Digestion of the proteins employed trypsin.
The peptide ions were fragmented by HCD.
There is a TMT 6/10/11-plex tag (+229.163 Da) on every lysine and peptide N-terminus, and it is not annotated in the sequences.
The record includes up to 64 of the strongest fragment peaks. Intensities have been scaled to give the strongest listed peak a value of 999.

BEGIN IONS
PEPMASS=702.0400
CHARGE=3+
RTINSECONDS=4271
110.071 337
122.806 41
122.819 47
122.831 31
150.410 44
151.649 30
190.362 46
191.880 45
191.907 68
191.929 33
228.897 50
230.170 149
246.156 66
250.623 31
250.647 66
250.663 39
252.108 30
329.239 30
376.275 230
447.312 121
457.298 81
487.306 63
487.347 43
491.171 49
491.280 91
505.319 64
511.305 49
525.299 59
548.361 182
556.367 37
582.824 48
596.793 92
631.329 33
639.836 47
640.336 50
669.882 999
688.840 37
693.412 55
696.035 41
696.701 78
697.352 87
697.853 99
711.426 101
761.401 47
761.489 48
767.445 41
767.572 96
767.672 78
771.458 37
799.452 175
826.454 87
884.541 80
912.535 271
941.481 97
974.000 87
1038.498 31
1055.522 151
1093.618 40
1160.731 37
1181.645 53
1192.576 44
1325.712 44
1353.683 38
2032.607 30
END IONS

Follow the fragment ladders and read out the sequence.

Precursor: m/z 702.0400; charge: 3+; neutral mass: 2103.098 Da.

y ladder, starting at 19.018 for water plus a proton, read from the C-terminus:
y1 376.275: +357.257 = K(+229.16)
y2 447.312: +71.037 = A
y3 548.361: +101.049 = T
y4 711.426: +163.065 = Y
y5 826.454: +115.028 = D
y6 941.481: +115.027 = D
y7 1055.522: +114.041 = N
y8 1192.576: +137.054 = H
Gap from the last y ion to MH+: 911.53 = an unread stretch

b ladder from the N-terminus, baseline proton = 1.007:
b1 329.239: +328.232 = V with the terminal +229.16
b2 457.298: +128.059 = Q
b3 556.367: +99.069 = V
b5 799.452: +243.085 = a gap (could be D + Q, or E + N, or G + W, in either order)
b6 912.535: +113.083 = L/I

Result: VQV[243.085 Da]LHNDDYTAK, incomplete where a mass is shown. Mass does not tell L from I, so L stands for either.

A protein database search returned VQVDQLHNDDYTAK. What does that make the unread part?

243.085: DQ, 243.086 by calculation
Whole peptide: calculated 2103.100 Da, measured 2103.098.

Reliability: high
Peak identities: 376.275 [y1] | 447.312 [y2] | 548.361 [y3] | 711.426 [y4] | 826.454 [y5] | 941.481 [y6] | 1055.522 [y7] | 1192.576 [y8] | 596.793 [y8(2+)] | 329.239 [b1] | 457.298 [b2] | 556.367 [b3] | 799.452 [b5] | 912.535 [b6] | 525.299 [b7(2+)] | 639.836 [b9(2+)] | 697.352 [b10(2+)] | 693.412 [y4-18] | 1038.498 [y7-17] | 631.329 [b9-17(2+)] | 688.840 [b10-17(2+)] | 771.458 [a5] | 884.541 [a6] | 696.035 [precursor-18(3+)] | 252.108 [internal HN] | 110.071 [H immonium] | 230.170 [intact tag] | 640.336 [b9(2+)+i] | 697.853 [b10(2+)+i]